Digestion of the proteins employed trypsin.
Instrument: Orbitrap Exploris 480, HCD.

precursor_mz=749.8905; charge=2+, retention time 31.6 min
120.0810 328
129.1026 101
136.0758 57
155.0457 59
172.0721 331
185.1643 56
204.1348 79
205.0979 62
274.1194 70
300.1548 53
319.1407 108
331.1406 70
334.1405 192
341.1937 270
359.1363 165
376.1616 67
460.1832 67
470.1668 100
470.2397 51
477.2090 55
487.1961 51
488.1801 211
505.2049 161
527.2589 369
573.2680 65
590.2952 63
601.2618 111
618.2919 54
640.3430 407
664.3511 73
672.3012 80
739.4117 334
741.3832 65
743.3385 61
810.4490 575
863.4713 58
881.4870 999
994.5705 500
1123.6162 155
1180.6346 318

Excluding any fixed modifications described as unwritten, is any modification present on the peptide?
No modification to report.

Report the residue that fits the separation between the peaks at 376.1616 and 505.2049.
Here the gap is 129.0433, a match for glutamate (E) with its residue mass of 129.0426.

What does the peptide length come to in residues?
Peptide length = 15 residues.

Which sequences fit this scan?
GNFGEIAAVLGEHGK (very strong, 99%)

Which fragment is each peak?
[(881.4870, "y(9)"), (810.4490, "y(8)"), (994.5705, "y(10)"), (640.3430, "y(6)"), (527.2589, "y(5)"), (739.4117, "y(7)"), (172.0721, "b(2)"), (120.0810, "imm(F)"), (1180.6346, "y(12)"), (341.1937, "y(3)"), (488.1801, "b(5)-NH3"), (334.1405, "internal FGE"), (359.1363, "b(4)-NH3"), (505.2049, "b(5)"), (1123.6162, "y(11)"), (601.2618, "b(6)-NH3"), (319.1407, "b(3)"), (129.1026, "y(1)-H2O"), (672.3012, "b(7)-NH3"), (204.1348, "y(2)"), (664.3511, "y(13)++"), (376.1616, "b(4)"), (590.2952, "a(6)"), (205.0979, "internal FG"), (743.3385, "b(8)-NH3"), (155.0457, "b(2)-NH3"), (863.4713, "y(9)-H2O"), (477.2090, "a(5)"), (618.2919, "b(6)"), (300.1548, "internal GEI"), (470.2397, "y(4)"), (487.1961, "b(5)-H2O")]

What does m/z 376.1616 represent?
Ion: b(4). m/z: 376.1616. Corresponds to the first 4 residues (GNFG), charge 1+.